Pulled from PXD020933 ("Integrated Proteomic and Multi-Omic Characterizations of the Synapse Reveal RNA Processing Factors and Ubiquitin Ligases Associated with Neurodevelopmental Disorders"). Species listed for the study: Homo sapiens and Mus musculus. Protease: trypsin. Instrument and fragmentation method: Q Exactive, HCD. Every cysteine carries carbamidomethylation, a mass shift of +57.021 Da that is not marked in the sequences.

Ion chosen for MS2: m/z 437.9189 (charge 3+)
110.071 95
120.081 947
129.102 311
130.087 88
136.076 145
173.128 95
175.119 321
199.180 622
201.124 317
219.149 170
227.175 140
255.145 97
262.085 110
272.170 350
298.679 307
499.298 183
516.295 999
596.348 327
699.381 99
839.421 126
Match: LIVFENPNIPR
Conf.: confident, 99%
Also possible: none
Modified residues: none
Calculated mass: 1310.7347 Da
Share of listed intensity explained: 60%
Cleavages seen: 6 of 10
Measured neutral mass: 1310.735 Da
Labelled peaks:
120.081 → Imm-F
175.119 → y1
199.180 → a2
227.175 → b2
255.145 → y2-NH3
272.170 → y2
298.679 → y5(2+)
499.298 → y4
596.348 → y5
699.381 → b6-NH3
839.421 → y7